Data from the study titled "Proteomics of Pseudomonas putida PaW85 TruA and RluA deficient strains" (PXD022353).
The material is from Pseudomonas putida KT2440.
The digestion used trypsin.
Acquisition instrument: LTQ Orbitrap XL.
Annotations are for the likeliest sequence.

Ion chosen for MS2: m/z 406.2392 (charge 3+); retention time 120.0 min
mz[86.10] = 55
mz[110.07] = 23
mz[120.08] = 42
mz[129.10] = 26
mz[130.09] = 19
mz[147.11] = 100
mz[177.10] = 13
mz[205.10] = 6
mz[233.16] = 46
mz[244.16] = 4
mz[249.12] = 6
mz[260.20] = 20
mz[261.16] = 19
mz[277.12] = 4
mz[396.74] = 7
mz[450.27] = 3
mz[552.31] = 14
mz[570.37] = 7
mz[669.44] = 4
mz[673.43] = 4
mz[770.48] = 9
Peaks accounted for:
imm L/I: 86.10
imm F: 120.08
y1-H2O: 129.10
y1-NH3: 130.09
y1: 147.11
int GF-CO: 177.10
int GF: 205.10
y2: 244.16
int FE-CO: 249.12
int FE: 277.12
y8++: 450.27
y10++: 552.31
y5: 570.37
y6: 669.44
y7: 770.48
Top hit: LGFETVGRLPK (almost certain)
Formula: C56H93N15O15; Theoretical neutral mass: 1215.6976 Da; Error: -1.5 ppm; Share of listed intensity explained: 72%; Bond coverage: 7 of 10; Taxon: Pseudomonas putida; Precursor neutral mass: 1215.696 Da